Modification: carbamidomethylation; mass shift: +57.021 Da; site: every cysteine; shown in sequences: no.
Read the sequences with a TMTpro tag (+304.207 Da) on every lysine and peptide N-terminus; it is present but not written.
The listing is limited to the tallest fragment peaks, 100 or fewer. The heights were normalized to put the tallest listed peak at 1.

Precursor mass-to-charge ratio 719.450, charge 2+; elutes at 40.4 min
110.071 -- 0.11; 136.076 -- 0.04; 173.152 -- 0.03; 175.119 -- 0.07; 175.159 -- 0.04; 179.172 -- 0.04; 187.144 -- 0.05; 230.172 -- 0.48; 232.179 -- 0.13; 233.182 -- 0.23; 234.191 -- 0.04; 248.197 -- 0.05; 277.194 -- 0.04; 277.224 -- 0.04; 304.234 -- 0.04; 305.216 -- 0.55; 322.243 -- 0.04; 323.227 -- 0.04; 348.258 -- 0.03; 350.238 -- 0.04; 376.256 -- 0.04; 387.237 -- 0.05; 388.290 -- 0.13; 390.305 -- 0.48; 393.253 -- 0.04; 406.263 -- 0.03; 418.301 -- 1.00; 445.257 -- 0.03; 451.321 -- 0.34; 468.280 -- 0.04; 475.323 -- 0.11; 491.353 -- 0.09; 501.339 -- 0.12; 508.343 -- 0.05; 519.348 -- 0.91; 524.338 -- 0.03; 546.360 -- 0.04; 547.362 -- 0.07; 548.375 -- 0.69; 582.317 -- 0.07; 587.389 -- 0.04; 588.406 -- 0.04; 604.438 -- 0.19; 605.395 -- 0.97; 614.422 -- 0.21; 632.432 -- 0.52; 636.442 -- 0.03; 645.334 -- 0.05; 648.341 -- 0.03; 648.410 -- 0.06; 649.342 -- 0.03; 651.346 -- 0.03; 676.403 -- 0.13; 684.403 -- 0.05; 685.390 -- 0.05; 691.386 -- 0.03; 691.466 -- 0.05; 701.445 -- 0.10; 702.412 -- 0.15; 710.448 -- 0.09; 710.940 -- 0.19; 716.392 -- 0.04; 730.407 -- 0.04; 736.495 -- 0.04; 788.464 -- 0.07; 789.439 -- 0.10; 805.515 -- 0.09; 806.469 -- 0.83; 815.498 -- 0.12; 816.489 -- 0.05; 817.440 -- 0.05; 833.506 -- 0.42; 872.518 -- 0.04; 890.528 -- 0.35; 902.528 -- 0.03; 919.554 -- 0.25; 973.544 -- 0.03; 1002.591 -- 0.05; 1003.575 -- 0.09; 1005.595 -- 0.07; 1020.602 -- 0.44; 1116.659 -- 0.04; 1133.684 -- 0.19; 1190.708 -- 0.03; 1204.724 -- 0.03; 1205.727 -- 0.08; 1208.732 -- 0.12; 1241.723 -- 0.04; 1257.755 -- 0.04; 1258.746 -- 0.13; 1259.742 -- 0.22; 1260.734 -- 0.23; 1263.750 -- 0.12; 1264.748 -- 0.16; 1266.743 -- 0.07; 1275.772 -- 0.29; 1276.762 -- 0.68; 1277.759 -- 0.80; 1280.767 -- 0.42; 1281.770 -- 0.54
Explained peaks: 451.321 is y1 +K; 548.375 is y2 +P; 605.395 is y3 +G; 806.469 is y5 +SN; 919.554 is y6 +I; 1020.602 is y7 +T; 418.301 is b1 +L; 519.348 is b2 +T; 632.432 is b3 +I; 833.506 is b5 +SN; 890.528 is b6 +G; 587.389 is y3-18; 702.412 is y4-17; 788.464 is y5-18; 789.439 is y5-17; 902.528 is y6-17; 1002.591 is y7-18; 1003.575 is y7-17; 501.339 is b2-18; 614.422 is b3-18; 815.498 is b5-18; 872.518 is b6-18; 390.305 is a1; 491.353 is a2; 604.438 is a3; 805.515 is a5; 710.448 is p-18^2; 710.940 is p-17^2; 305.216 is tag ion
Interpretation: LTISNGPK
Confidence: 99%
Elemental formula: C52[13C]14H114N12[15N]4O18 | Matched intensity: 56% | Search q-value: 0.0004 | Taxon: Homo sapiens | Order not fixed by the main ion series: S4-N5

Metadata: Sample from Homo sapiens. Peptides were produced with trypsin as the protease. Frag. method: HCD.